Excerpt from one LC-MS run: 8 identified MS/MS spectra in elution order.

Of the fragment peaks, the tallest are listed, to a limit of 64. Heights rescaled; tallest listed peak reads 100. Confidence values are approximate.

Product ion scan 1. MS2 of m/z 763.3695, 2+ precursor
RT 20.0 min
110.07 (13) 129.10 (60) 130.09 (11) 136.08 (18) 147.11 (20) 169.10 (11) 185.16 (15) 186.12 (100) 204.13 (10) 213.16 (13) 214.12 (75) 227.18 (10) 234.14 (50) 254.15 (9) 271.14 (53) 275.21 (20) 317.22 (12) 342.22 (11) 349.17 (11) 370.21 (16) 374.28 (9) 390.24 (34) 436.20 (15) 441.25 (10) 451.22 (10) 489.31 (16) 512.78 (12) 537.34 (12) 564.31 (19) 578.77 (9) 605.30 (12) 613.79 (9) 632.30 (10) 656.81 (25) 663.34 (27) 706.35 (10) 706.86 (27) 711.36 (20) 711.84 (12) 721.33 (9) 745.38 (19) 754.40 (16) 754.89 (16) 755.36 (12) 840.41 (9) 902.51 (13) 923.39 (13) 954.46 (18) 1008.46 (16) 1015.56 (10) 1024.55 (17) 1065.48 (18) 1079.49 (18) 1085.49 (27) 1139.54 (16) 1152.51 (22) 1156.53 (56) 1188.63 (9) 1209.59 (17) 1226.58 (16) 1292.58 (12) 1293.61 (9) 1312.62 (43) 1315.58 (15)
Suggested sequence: VNGTIVECNTAYGGK
Match probability: 90%
Also possible: nothing close
Explained intensity: 35% | Protein: Uncharacterized Fe-S center protein, putative ferredoxin (Amuc_1799, B2UN06) | Residues: 93-107 | Precursor neutral mass: 1524.724 Da | Residues the ladder does not order: V1-N2, T4-G13
Ion assignments:
110.07 (13)(?) 129.10 (60)(y1-H2O) 130.09 (11)(y1-NH3) 136.08 (18)(Imm-Y) 147.11 (20)(y1) 169.10 (11)(?) 185.16 (15)(?) 186.12 (100)(a2) 204.13 (10)(y2) 213.16 (13)(?) 214.12 (75)(b2) 227.18 (10)(?) 234.14 (50)(?) 254.15 (9)(?) 271.14 (53)(b3) 275.21 (20)(?) 317.22 (12)(?) 342.22 (11)(?) 349.17 (11)(?) 370.21 (16)(?) 374.28 (9)(?) 390.24 (34)(?) 436.20 (15)(?) 441.25 (10)(?) 451.22 (10)(?) 489.31 (16)(?) 512.78 (12)(?) 537.34 (12)(?) 564.31 (19)(?) 578.77 (9)(?) 605.30 (12)(?) 613.79 (9)(?) 632.30 (10)(?) 656.81 (25)(y13++) 663.34 (27)(?) 706.35 (10)(?) 706.86 (27)(?) 711.36 (20)(?) 711.84 (12)(?) 721.33 (9)(?) 745.38 (19)(?) 754.40 (16)(?) 754.89 (16)(?) 755.36 (12)(?) 840.41 (9)(?) 902.51 (13)(?) 923.39 (13)(?) 954.46 (18)(?) 1008.46 (16)(?) 1015.56 (10)(?) 1024.55 (17)(?) 1065.48 (18)(?) 1079.49 (18)(?) 1085.49 (27)(b11-NH3) 1139.54 (16)(?) 1152.51 (22)(?) 1156.53 (56)(?) 1188.63 (9)(?) 1209.59 (17)(?) 1226.58 (16)(?) 1292.58 (12)(?) 1293.61 (9)(?) 1312.62 (43)(y13) 1315.58 (15)(?)

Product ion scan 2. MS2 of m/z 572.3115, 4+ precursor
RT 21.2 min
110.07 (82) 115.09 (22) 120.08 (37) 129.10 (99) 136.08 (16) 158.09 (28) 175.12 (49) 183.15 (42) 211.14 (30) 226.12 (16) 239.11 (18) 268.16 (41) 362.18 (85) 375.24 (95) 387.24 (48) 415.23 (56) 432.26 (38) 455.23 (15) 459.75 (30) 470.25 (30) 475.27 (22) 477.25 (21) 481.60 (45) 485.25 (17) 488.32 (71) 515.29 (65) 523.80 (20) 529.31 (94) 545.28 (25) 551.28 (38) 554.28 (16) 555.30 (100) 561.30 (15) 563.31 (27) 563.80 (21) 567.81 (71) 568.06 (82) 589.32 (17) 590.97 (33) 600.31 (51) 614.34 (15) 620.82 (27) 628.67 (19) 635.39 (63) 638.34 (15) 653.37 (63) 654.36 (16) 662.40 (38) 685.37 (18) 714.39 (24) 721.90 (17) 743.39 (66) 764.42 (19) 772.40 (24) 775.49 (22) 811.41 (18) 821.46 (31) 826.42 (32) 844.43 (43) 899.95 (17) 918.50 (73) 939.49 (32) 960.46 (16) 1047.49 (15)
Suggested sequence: INRVMETHKMKPGEFISLR
Match probability: 99%
Also possible: nothing close
Explained intensity: 56% | Protein: Hyalurononglucosaminidase (Amuc_0052, B2ULA9) | Residues: 746-764 | Precursor neutral mass: 2285.217 Da | Residues the ladder does not order: I1-M5, S17-L18
Ion assignments:
110.07 (82)(Imm-H) 115.09 (22)(?) 120.08 (37)(Imm-F) 129.10 (99)(?) 136.08 (16)(?) 158.09 (28)(y1-NH3) 175.12 (49)(y1) 183.15 (42)(?) 211.14 (30)(?) 226.12 (16)(?) 239.11 (18)(int. TH) 268.16 (41)(?) 362.18 (85)(?) 375.24 (95)(y3) 387.24 (48)(?) 415.23 (56)(?) 432.26 (38)(?) 455.23 (15)(?) 459.75 (30)(y8++) 470.25 (30)(?) 475.27 (22)(?) 477.25 (21)(?) 481.60 (45)(y12+++) 485.25 (17)(?) 488.32 (71)(y4) 515.29 (65)(y13+++) 523.80 (20)(y9++) 529.31 (94)(?) 545.28 (25)(?) 551.28 (38)(b14+++) 554.28 (16)(?) 555.30 (100)(b9++) 561.30 (15)(?) 563.31 (27)(?) 563.80 (21)(?) 567.81 (71)(precursor-H2O++++) 568.06 (82)(precursor-NH3++++) 589.32 (17)(y10++) 590.97 (33)(?) 600.31 (51)(b15+++) 614.34 (15)(b5) 620.82 (27)(b10++) 628.67 (19)(?) 635.39 (63)(y5) 638.34 (15)(?) 653.37 (63)(y11++) 654.36 (16)(?) 662.40 (38)(?) 685.37 (18)(?) 714.39 (24)(?) 721.90 (17)(y12++) 743.39 (66)(b6) 764.42 (19)(y6) 772.40 (24)(?) 775.49 (22)(?) 811.41 (18)(?) 821.46 (31)(y7) 826.42 (32)(b14++) 844.43 (43)(b7) 899.95 (17)(b15++) 918.50 (73)(y8) 939.49 (32)(?) 960.46 (16)(?) 1047.49 (15)(?)

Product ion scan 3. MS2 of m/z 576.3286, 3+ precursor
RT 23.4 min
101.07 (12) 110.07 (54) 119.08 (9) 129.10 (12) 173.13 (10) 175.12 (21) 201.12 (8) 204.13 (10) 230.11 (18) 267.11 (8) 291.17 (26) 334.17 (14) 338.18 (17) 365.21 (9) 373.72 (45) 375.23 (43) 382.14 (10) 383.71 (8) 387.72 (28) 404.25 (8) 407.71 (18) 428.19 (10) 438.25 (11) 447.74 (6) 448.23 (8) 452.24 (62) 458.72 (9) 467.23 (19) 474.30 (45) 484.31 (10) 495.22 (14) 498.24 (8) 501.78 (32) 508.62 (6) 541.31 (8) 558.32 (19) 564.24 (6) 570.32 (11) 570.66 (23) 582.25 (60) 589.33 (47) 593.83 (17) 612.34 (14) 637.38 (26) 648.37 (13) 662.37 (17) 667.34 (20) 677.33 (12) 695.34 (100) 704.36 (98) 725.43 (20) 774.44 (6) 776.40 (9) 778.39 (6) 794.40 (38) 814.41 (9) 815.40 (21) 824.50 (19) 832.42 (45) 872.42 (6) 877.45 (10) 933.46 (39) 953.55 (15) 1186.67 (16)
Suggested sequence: VRLPNGHEVLAHISGK
Match probability: 99%
Also possible: nothing close
Explained intensity: 32% | Protein: Translation initiation factor IF-1 (infA, B2URH3) | Residues: 16-31 | Precursor neutral mass: 1725.964 Da | Residues the ladder does not order: V1-G6, G15-K16
Ion assignments:
101.07 (12)(?) 110.07 (54)(Imm-H) 119.08 (9)(?) 129.10 (12)(y1-H2O) 173.13 (10)(?) 175.12 (21)(?) 201.12 (8)(?) 204.13 (10)(y2) 230.11 (18)(?) 267.11 (8)(?) 291.17 (26)(y3) 334.17 (14)(?) 338.18 (17)(?) 365.21 (9)(?) 373.72 (45)(?) 375.23 (43)(?) 382.14 (10)(?) 383.71 (8)(?) 387.72 (28)(b7++) 404.25 (8)(y4) 407.71 (18)(?) 428.19 (10)(?) 438.25 (11)(?) 447.74 (6)(?) 448.23 (8)(?) 452.24 (62)(b8++) 458.72 (9)(?) 467.23 (19)(?) 474.30 (45)(?) 484.31 (10)(?) 495.22 (14)(?) 498.24 (8)(?) 501.78 (32)(b9++) 508.62 (6)(?) 541.31 (8)(y5) 558.32 (19)(b10++) 564.24 (6)(?) 570.32 (11)(precursor-H2O+++) 570.66 (23)(precursor-NH3+++) 582.25 (60)(?) 589.33 (47)(?) 593.83 (17)(b11++) 612.34 (14)(y6) 637.38 (26)(b6) 648.37 (13)(?) 662.37 (17)(b12++) 667.34 (20)(?) 677.33 (12)(?) 695.34 (100)(?) 704.36 (98)(?) 725.43 (20)(y7) 774.44 (6)(b7) 776.40 (9)(?) 778.39 (6)(?) 794.40 (38)(?) 814.41 (9)(?) 815.40 (21)(?) 824.50 (19)(y8) 832.42 (45)(?) 872.42 (6)(?) 877.45 (10)(?) 933.46 (39)(?) 953.55 (15)(y9) 1186.67 (16)(b11)
Probably co-isolated: SLHEDIVTQDDVSIR [z=3] - 175.12 (y1), 201.12 (b2), 338.18 (b3), 375.23 (y3), 467.23 (b4), 474.30 (y4), 582.25 (b5), 589.33 (y5), 695.34 (b6), 704.36 (y6), 794.40 (b7), 832.42 (y7), 933.46 (y8)

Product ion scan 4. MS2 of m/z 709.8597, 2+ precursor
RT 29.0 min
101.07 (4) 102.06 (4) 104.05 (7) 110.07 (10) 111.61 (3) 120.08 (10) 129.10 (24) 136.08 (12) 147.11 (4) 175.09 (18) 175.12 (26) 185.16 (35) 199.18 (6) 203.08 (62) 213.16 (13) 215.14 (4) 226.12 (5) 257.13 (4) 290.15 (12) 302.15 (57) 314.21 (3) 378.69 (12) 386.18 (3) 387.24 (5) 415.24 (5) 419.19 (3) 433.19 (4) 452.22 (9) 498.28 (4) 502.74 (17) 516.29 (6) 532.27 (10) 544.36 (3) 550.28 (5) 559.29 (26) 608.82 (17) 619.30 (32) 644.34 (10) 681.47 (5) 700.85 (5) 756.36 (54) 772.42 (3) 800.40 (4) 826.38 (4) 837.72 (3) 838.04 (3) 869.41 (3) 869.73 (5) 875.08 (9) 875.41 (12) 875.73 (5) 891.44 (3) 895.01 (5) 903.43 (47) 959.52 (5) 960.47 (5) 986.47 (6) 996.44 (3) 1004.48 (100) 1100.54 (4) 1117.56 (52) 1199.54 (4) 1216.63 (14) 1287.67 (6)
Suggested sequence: MAVITFHSLEDR
Match probability: 99%
Also possible: nothing close
Explained intensity: 82% | Protein: Ribosomal RNA small subunit methyltransferase H (rsmH, B2UPL0) | Residues: 446-457 | Precursor neutral mass: 1417.705 Da | Residues the ladder does not order: none
Ion assignments:
101.07 (4)(?) 102.06 (4)(Imm-E) 104.05 (7)(Imm-M) 110.07 (10)(Imm-H) 111.61 (3)(?) 120.08 (10)(Imm-F) 129.10 (24)(?) 136.08 (12)(?) 147.11 (4)(?) 175.09 (18)(a2) 175.12 (26)(y1) 185.16 (35)(int. VI-CO) 199.18 (6)(?) 203.08 (62)(b2) 213.16 (13)(int. VI) 215.14 (4)(int. IT) 226.12 (5)(?) 257.13 (4)(?) 290.15 (12)(y2) 302.15 (57)(b3) 314.21 (3)(int. VIT) 378.69 (12)(y6++) 386.18 (3)(int. TFH) 387.24 (5)(a4) 415.24 (5)(b4) 419.19 (3)(y3) 433.19 (4)(?) 452.22 (9)(y7++) 498.28 (4)(?) 502.74 (17)(y8++) 516.29 (6)(b5) 532.27 (10)(y4) 544.36 (3)(?) 550.28 (5)(y9-H2O++) 559.29 (26)(y9++) 608.82 (17)(y10++) 619.30 (32)(y5) 644.34 (10)(y11++) 681.47 (5)(?) 700.85 (5)(precursor-H2O++) 756.36 (54)(y6) 772.42 (3)(?) 800.40 (4)(?) 826.38 (4)(?) 837.72 (3)(?) 838.04 (3)(?) 869.41 (3)(?) 869.73 (5)(?) 875.08 (9)(?) 875.41 (12)(?) 875.73 (5)(?) 891.44 (3)(?) 895.01 (5)(?) 903.43 (47)(y7) 959.52 (5)(?) 960.47 (5)(?) 986.47 (6)(y8-H2O) 996.44 (3)(?) 1004.48 (100)(y8) 1100.54 (4)(y9-NH3) 1117.56 (52)(y9) 1199.54 (4)(?) 1216.63 (14)(y10) 1287.67 (6)(y11)

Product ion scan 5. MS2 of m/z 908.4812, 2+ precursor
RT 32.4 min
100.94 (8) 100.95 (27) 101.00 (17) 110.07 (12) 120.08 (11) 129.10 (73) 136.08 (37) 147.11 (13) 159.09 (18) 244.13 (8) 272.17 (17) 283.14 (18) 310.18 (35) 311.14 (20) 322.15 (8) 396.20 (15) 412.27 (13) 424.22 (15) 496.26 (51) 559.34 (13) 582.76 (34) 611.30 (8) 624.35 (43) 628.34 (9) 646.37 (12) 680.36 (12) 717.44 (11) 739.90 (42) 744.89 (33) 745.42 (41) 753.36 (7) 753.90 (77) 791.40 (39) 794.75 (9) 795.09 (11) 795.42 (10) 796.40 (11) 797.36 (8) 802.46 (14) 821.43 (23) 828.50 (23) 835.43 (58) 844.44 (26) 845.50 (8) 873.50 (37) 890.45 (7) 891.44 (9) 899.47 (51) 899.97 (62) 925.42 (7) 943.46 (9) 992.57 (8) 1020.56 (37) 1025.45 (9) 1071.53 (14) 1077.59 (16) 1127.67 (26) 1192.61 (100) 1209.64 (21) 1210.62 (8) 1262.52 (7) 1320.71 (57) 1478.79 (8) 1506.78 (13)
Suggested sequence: RAAIFSVGAFGDKWYK
Match probability: 99%
Also possible: nothing close
Explained intensity: 64% | Protein: Alanine--glyoxylate transaminase (Amuc_0703, B2UQ05) | Residues: 76-91 | Precursor neutral mass: 1814.948 Da | Residues the ladder does not order: R1-I4
Ion assignments:
100.94 (8)(?) 100.95 (27)(?) 101.00 (17)(?) 110.07 (12)(?) 120.08 (11)(Imm-F) 129.10 (73)(y1-H2O) 136.08 (37)(Imm-Y) 147.11 (13)(y1) 159.09 (18)(Imm-W) 244.13 (8)(int. DK) 272.17 (17)(?) 283.14 (18)(?) 310.18 (35)(y2) 311.14 (20)(?) 322.15 (8)(?) 396.20 (15)(?) 412.27 (13)(b4) 424.22 (15)(?) 496.26 (51)(y3) 559.34 (13)(b5) 582.76 (34)(?) 611.30 (8)(?) 624.35 (43)(y4) 628.34 (9)(?) 646.37 (12)(b6) 680.36 (12)(?) 717.44 (11)(?) 739.90 (42)(?) 744.89 (33)(b14-H2O++) 745.42 (41)(?) 753.36 (7)(?) 753.90 (77)(b14++) 791.40 (39)(?) 794.75 (9)(?) 795.09 (11)(?) 795.42 (10)(?) 796.40 (11)(y6) 797.36 (8)(?) 802.46 (14)(b8) 821.43 (23)(y15-H2O++) 828.50 (23)(?) 835.43 (58)(b15++) 844.44 (26)(?) 845.50 (8)(a9) 873.50 (37)(b9) 890.45 (7)(?) 891.44 (9)(?) 899.47 (51)(precursor-H2O++) 899.97 (62)(precursor-NH3++) 925.42 (7)(?) 943.46 (9)(y7) 992.57 (8)(a10) 1020.56 (37)(b10) 1025.45 (9)(?) 1071.53 (14)(y9) 1077.59 (16)(b11) 1127.67 (26)(?) 1192.61 (100)(b12) 1209.64 (21)(?) 1210.62 (8)(?) 1262.52 (7)(?) 1320.71 (57)(b13) 1478.79 (8)(a14) 1506.78 (13)(b14)
Probably co-isolated: FYLLDEEDYPCRPR [z=2] - 272.17 (y2), 311.14 (b2), 424.22 (b3), 628.34 (y5), 791.40 (y6), 1025.45 (b8)

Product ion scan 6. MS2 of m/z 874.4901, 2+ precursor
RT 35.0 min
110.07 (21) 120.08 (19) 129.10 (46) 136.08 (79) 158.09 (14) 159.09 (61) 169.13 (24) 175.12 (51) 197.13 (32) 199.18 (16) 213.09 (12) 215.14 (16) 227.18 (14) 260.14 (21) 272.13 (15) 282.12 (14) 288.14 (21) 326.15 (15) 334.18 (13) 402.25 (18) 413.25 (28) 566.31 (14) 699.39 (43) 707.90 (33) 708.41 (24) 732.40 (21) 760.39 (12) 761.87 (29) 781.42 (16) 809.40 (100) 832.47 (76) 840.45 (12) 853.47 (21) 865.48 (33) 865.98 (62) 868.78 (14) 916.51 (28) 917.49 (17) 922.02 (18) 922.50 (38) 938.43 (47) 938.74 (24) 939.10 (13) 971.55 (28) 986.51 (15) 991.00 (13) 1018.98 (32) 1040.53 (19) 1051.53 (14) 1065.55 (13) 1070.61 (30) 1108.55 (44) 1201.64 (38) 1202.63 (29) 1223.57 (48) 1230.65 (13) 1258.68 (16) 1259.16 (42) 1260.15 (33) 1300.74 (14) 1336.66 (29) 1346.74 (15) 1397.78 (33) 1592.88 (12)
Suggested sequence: IGYPVMVRPSFVLGGR
Match probability: 90%
Also possible: nothing close
Explained intensity: 37% | Precursor neutral mass: 1746.966 Da | Residues the ladder does not order: I1-Y3, P4-V7, P9-V12, L13-G15
Ion assignments:
110.07 (21)(?) 120.08 (19)(Imm-F) 129.10 (46)(?) 136.08 (79)(Imm-Y) 158.09 (14)(y1-NH3) 159.09 (61)(?) 169.13 (24)(?) 175.12 (51)(y1) 197.13 (32)(?) 199.18 (16)(?) 213.09 (12)(?) 215.14 (16)(?) 227.18 (14)(?) 260.14 (21)(?) 272.13 (15)(y3-NH3) 282.12 (14)(?) 288.14 (21)(?) 326.15 (15)(?) 334.18 (13)(b3) 402.25 (18)(y4) 413.25 (28)(?) 566.31 (14)(?) 699.39 (43)(y13-NH3++) 707.90 (33)(y13++) 708.41 (24)(?) 732.40 (21)(?) 760.39 (12)(b7) 761.87 (29)(?) 781.42 (16)(?) 809.40 (100)(?) 832.47 (76)(y8) 840.45 (12)(?) 853.47 (21)(?) 865.48 (33)(precursor-H2O++) 865.98 (62)(precursor-NH3++) 868.78 (14)(?) 916.51 (28)(b8) 917.49 (17)(?) 922.02 (18)(?) 922.50 (38)(?) 938.43 (47)(?) 938.74 (24)(?) 939.10 (13)(?) 971.55 (28)(y9-NH3) 986.51 (15)(?) 991.00 (13)(?) 1018.98 (32)(?) 1040.53 (19)(?) 1051.53 (14)(?) 1065.55 (13)(?) 1070.61 (30)(y10-NH3) 1108.55 (44)(?) 1201.64 (38)(y11-NH3) 1202.63 (29)(?) 1223.57 (48)(?) 1230.65 (13)(b11-NH3) 1258.68 (16)(?) 1259.16 (42)(?) 1260.15 (33)(?) 1300.74 (14)(?) 1336.66 (29)(?) 1346.74 (15)(b12) 1397.78 (33)(y13-NH3) 1592.88 (12)(?)

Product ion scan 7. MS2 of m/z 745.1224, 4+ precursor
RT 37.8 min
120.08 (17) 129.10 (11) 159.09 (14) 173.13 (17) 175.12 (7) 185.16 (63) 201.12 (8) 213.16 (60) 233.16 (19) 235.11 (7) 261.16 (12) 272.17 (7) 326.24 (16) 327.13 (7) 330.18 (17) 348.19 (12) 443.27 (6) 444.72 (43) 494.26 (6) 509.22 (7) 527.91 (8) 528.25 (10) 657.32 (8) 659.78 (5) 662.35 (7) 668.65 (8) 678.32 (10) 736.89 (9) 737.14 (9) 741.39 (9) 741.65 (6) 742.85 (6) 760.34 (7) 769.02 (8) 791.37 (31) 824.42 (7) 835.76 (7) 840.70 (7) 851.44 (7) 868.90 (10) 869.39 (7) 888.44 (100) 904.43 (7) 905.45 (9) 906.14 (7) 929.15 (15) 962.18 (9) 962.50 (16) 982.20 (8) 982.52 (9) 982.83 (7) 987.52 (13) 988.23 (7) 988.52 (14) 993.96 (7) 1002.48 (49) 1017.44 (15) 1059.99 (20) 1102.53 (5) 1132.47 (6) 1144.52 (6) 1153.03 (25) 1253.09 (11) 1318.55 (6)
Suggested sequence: VIIFSIWDPVAHGDNPNDVPEEERTK
Match probability: 99%
Also possible: nothing close
Explained intensity: 69% | Protein: DUF3472 domain-containing protein (Amuc_1603, B2ULN6) | Residues: 86-111 | Precursor neutral mass: 2976.460 Da | Residues the ladder does not order: V1-I2, S5-I6, P9-A11, H12-N15, P16-N17, P20-E21, E22-K26
Ion assignments:
120.08 (17)(Imm-F) 129.10 (11)(y1-H2O) 159.09 (14)(Imm-W) 173.13 (17)(int. SI-CO) 175.12 (7)(?) 185.16 (63)(a2) 201.12 (8)(int. SI) 213.16 (60)(b2) 233.16 (19)(int. IF-CO) 235.11 (7)(int. FS) 261.16 (12)(int. IF) 272.17 (7)(?) 326.24 (16)(b3) 327.13 (7)(int. DNP) 330.18 (17)(int. IFS-H2O) 348.19 (12)(int. IFS) 443.27 (6)(?) 444.72 (43)(y7++) 494.26 (6)(y8++) 509.22 (7)(?) 527.91 (8)(?) 528.25 (10)(?) 657.32 (8)(y11++) 659.78 (5)(?) 662.35 (7)(y5) 668.65 (8)(y18+++) 678.32 (10)(?) 736.89 (9)(?) 737.14 (9)(?) 741.39 (9)(?) 741.65 (6)(?) 742.85 (6)(?) 760.34 (7)(?) 769.02 (8)(y20+++) 791.37 (31)(?) 824.42 (7)(b15-NH3++) 835.76 (7)(?) 840.70 (7)(?) 851.44 (7)(?) 868.90 (10)(y15++) 869.39 (7)(?) 888.44 (100)(y7) 904.43 (7)(?) 905.45 (9)(?) 906.14 (7)(?) 929.15 (15)(?) 962.18 (9)(?) 962.50 (16)(?) 982.20 (8)(?) 982.52 (9)(?) 982.83 (7)(?) 987.52 (13)(y8) 988.23 (7)(?) 988.52 (14)(y8 isotope) 993.96 (7)(y18-NH3++) 1002.48 (49)(y18++) 1017.44 (15)(?) 1059.99 (20)(y19++) 1102.53 (5)(y9) 1132.47 (6)(?) 1144.52 (6)(y20-NH3++) 1153.03 (25)(y20++) 1253.09 (11)(y22++) 1318.55 (6)(?)

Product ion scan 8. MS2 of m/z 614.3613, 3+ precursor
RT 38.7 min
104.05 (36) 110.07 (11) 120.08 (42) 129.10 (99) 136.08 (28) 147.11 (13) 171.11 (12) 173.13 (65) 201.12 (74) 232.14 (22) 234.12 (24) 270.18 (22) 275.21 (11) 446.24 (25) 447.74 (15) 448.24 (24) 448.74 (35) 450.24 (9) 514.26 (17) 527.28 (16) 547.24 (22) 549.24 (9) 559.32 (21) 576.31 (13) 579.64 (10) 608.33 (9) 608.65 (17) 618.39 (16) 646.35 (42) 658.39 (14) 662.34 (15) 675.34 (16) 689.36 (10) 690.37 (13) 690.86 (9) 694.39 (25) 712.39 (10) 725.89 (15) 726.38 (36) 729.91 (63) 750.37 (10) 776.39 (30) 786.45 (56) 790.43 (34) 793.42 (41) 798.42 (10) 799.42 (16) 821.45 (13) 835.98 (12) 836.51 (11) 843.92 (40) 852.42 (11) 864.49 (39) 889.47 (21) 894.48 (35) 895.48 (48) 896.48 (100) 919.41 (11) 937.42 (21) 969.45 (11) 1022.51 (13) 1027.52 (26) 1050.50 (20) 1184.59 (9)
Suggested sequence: LGVLASADRELAAWIKK
Match probability: 90%
Also possible: nothing close
Explained intensity: 22% | Protein: Aminotransferase (Amuc_1749, B2UML1) | Residues: 470-486 | Precursor neutral mass: 1840.062 Da | Residues the ladder does not order: S6-I15
Ion assignments:
104.05 (36)(?) 110.07 (11)(?) 120.08 (42)(?) 129.10 (99)(y1-H2O) 136.08 (28)(?) 147.11 (13)(y1) 171.11 (12)(b2) 173.13 (65)(?) 201.12 (74)(?) 232.14 (22)(?) 234.12 (24)(?) 270.18 (22)(b3) 275.21 (11)(y2) 446.24 (25)(?) 447.74 (15)(?) 448.24 (24)(?) 448.74 (35)(?) 450.24 (9)(?) 514.26 (17)(?) 527.28 (16)(?) 547.24 (22)(?) 549.24 (9)(?) 559.32 (21)(?) 576.31 (13)(?) 579.64 (10)(?) 608.33 (9)(?) 608.65 (17)(?) 618.39 (16)(?) 646.35 (42)(?) 658.39 (14)(?) 662.34 (15)(?) 675.34 (16)(?) 689.36 (10)(?) 690.37 (13)(?) 690.86 (9)(?) 694.39 (25)(y12++) 712.39 (10)(?) 725.89 (15)(?) 726.38 (36)(?) 729.91 (63)(y13++) 750.37 (10)(?) 776.39 (30)(?) 786.45 (56)(y14++) 790.43 (34)(?) 793.42 (41)(?) 798.42 (10)(?) 799.42 (16)(?) 821.45 (13)(?) 835.98 (12)(y15++) 836.51 (11)(?) 843.92 (40)(?) 852.42 (11)(?) 864.49 (39)(y16++) 889.47 (21)(?) 894.48 (35)(?) 895.48 (48)(?) 896.48 (100)(?) 919.41 (11)(?) 937.42 (21)(?) 969.45 (11)(?) 1022.51 (13)(?) 1027.52 (26)(?) 1050.50 (20)(?) 1184.59 (9)(?)
Probably co-isolated: NFKAEVYVLTKEEGGR [z=3] - 232.14 (y2), 547.24 (y5), 675.34 (y6), 689.36 (b6), 776.39 (y7), 852.42 (b7), 889.47 (y8)

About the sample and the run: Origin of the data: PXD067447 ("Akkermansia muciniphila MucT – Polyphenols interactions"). Taxon: Akkermansia muciniphila ATCC BAA-835. Recorded for this sample: strain: MucT (ATCC BAA-835); material: cells; medium: basal medium; treatment: vehicle control; time: 21 h. For digestion, trypsin was used. Recorded with HCD fragmentation (instrument: Orbitrap Exploris 480).